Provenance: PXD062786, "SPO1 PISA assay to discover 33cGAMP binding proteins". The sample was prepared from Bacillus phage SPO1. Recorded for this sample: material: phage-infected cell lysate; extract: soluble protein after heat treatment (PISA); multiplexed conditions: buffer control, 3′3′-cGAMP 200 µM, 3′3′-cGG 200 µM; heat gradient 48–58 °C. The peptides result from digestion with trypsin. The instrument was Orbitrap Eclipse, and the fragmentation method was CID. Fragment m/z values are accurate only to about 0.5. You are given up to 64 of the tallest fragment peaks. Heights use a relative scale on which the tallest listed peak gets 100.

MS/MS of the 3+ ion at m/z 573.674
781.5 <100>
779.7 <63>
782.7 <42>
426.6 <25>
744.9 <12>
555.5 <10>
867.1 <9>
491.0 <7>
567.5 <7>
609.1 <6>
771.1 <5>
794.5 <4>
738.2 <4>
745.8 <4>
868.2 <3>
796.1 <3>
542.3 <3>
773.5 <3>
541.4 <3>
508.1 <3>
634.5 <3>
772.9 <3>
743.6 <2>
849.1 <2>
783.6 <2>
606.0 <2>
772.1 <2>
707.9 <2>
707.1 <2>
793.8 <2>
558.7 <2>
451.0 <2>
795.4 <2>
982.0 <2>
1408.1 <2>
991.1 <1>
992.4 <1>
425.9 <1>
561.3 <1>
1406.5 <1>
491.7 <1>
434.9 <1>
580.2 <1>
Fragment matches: b2 2+ at 426.6, y2 at 508.1, b4 2+ at 555.5, parent-H2O 3+ at 567.5, y3 at 609.1, b6 2+ at 634.5, y4 at 738.2, y5 at 867.1, y5 13C at 868.2
ID: (+304.21)-K(+304.21)DEETGK(+304.21) (0.99)
Elemental formula: C56[13C]21H130N12[15N]6O24; Share of listed intensity explained: 20%; Residues whose order the peaks leave open: K1-D2